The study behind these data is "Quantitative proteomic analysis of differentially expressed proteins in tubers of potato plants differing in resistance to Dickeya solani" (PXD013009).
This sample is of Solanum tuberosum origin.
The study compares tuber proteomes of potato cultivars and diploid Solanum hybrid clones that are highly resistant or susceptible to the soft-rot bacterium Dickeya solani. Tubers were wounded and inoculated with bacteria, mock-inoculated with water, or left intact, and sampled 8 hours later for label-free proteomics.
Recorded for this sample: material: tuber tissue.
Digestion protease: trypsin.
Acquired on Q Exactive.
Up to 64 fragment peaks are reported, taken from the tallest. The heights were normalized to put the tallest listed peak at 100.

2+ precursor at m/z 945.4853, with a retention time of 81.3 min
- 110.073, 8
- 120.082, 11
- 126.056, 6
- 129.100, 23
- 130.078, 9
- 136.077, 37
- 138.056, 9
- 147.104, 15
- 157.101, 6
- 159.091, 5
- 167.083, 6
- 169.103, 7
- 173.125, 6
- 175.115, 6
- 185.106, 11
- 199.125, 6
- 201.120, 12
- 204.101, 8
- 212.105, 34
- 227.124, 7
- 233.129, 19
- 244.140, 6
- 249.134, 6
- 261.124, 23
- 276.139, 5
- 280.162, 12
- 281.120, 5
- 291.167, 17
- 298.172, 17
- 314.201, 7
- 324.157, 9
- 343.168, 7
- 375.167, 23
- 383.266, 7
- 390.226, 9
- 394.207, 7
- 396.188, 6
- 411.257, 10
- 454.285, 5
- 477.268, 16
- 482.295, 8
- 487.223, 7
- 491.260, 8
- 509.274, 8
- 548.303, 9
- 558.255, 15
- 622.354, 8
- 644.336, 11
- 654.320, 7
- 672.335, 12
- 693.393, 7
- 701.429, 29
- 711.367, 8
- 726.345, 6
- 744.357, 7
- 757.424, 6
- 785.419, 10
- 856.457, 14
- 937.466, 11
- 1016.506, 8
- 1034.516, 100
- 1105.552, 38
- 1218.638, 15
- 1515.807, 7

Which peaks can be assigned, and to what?
y3 291.167, y5 477.268, y6 548.303, y7 711.367, y9 937.466, y10 1034.516, y11 1105.552, y12 1218.638, y15 1515.807, b2 261.124, b3 375.167, b6 672.335, b7 785.419, b8 856.457, y10-H2O 1016.506, b6-H2O 654.320, a2 233.129, a7 757.424, PN internal 212.105, PPE internal 324.157, PNPS internal 396.188, PSLIA internal 482.295, PPEY internal 487.223, PNPSL internal 509.274, PPEYA internal 558.255, PNPSLI internal 622.354, immonium Y 136.077

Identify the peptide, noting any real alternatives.
YPNPSLIAPPEYASVGSK 99%

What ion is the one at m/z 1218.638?
m/z 1218.638, ion y12, the last 12 residues (IAPPEYASVGSK), charge 1+.

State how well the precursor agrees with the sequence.
Theory gives m/z 945.4858; the error is then -0.5 ppm.

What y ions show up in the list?
y3, y5, y6, y7, y9, y10, y11, y12 and y15.

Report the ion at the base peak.
What appears at m/z 1034.516 is y10, namely the last 10 residues (PPEYASVGSK), charge 1+.